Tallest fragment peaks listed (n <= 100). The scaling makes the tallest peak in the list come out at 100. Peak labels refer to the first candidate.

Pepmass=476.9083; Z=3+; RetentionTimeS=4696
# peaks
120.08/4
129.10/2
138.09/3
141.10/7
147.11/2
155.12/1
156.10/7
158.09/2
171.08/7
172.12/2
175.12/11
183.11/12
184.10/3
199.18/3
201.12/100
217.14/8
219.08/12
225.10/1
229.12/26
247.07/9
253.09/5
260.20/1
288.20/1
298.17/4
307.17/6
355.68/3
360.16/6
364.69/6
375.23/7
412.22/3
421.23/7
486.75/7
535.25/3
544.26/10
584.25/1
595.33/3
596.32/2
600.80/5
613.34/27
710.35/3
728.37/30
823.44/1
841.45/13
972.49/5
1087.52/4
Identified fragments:
m/z 158.09: y1-NH3
m/z 175.12: y1
m/z 201.12: a2
m/z 219.08: int DM-CO
m/z 225.10: int DH-CO
m/z 229.12: b2
m/z 247.07: int DM
m/z 253.09: int DH
m/z 288.20: y2
m/z 298.17: y5-H2O 2+
m/z 307.17: y5 2+
m/z 355.68: y6-H2O 2+
m/z 360.16: int LDM
m/z 364.69: y6 2+
m/z 375.23: y3
m/z 412.22: y7-H2O 2+
m/z 421.23: y7 2+
m/z 486.75: y8 2+
m/z 535.25: y9-H2O 2+
m/z 544.26: y9 2+
m/z 595.33: y5-H2O
m/z 600.80: y10 2+
m/z 613.34: y5
m/z 710.35: y6-H2O
m/z 728.37: y6
m/z 823.44: y7-H2O
m/z 841.45: y7
m/z 972.49: y8
m/z 1087.52: y9
Peptide call: DLLDMIDHTSIR (prob. 99%)
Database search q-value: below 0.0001
Protein's organism: Mus musculus
Neutral mass: 1427.703 Da

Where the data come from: The material is from Mus musculus. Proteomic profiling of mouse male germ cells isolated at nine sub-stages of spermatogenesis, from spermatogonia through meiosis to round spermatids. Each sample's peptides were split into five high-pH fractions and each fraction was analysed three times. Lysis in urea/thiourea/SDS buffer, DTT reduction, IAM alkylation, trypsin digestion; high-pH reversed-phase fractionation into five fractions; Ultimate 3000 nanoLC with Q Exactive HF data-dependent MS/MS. The proteins had been digested by trypsin. The fragmentation method was HCD, and the measurements were made on Q Exactive HF.